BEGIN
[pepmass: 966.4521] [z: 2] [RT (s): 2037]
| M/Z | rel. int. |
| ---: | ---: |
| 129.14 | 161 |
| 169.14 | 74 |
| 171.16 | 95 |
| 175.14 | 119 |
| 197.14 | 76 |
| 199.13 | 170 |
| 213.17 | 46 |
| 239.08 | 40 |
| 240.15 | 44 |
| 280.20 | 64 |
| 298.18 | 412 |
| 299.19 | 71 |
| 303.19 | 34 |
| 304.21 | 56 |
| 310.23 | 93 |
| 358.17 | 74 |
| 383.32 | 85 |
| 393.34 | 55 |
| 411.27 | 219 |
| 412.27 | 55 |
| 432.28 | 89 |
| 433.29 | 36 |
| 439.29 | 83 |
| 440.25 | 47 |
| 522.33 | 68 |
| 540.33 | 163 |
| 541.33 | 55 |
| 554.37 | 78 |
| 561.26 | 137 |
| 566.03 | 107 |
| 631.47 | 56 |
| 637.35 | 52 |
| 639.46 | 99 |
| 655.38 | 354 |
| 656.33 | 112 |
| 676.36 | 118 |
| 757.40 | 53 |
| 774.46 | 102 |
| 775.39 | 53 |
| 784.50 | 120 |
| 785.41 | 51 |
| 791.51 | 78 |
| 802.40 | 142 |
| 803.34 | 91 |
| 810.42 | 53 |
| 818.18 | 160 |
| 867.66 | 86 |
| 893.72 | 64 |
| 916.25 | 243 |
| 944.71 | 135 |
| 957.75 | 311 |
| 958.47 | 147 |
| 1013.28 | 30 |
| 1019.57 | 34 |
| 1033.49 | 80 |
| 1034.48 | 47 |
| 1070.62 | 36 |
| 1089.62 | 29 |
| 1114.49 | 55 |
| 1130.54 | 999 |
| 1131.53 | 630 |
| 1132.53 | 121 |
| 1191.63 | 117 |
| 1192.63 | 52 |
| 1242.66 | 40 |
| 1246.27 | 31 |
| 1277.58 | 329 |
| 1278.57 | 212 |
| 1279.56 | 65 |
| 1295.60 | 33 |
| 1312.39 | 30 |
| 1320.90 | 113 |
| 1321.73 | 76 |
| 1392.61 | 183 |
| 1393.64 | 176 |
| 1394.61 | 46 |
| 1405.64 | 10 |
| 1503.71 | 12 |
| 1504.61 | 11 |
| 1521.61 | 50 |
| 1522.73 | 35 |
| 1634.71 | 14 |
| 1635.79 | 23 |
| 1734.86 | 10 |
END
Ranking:
* TPVLEDFPQNDDEKER (very high)
PTMs: none
Mass error: -0.6 ppm
Share of listed intensity explained: 73%
Backbone bonds with an ion: 14 of 15
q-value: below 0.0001
Protein: Condensin complex subunit 2 (Ncaph, Q8C156)
Location: 46-61
Precursor neutral mass: 1930.890 Da
Stretches of unproven order: Q9-N10
Peak annotations: 171.16 -> a2, 175.14 -> y1, 199.13 -> b2, 280.20 -> b3-H2O, 298.18 -> b3, 304.21 -> y2, 383.32 -> a4, 393.34 -> b4-H2O, 411.27 -> b4, 412.27 -> b4 M+1, 432.28 -> y3, 433.29 -> y3 M+1, 522.33 -> b5-H2O, 540.33 -> b5, 541.33 -> b5 M+1, 561.26 -> y4, 566.03 -> y9++, 637.35 -> b6-H2O, 639.46 -> y10++, 655.38 -> b6, 656.33 -> b6 M+1, 676.36 -> y5, 774.46 -> a7, 784.50 -> b7-H2O, 791.51 -> y6, 802.40 -> b7, 803.34 -> b7 M+1, 818.18 -> y13++, 867.66 -> y14++, 916.25 -> y15++, 957.75 -> precursor-H2O++, 1033.49 -> y8, 1034.48 -> y8 M+1, 1130.54 -> y9, 1131.53 -> y9 M+1, 1277.58 -> y10, 1278.57 -> y10 M+1, 1392.61 -> y11, 1393.64 -> y11 M+1, 1503.71 -> y12-H2O, 1521.61 -> y12, 1522.73 -> y12 M+1, 1634.71 -> y13

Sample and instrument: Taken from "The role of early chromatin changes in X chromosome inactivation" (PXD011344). Sample from Mus musculus. The sample: strain: TX1072 female embryonic stem cell line or derived clone; material: embryonic stem cell nuclear extract; extract: anti-FLAG immunoprecipitation, on-bead digest. The digest was prepared with trypsin. The measurements used Orbitrap Fusion as the mass spectrometer and HCD for fragmentation. Fragment masses are of low resolution, good to about 0.5 m/z.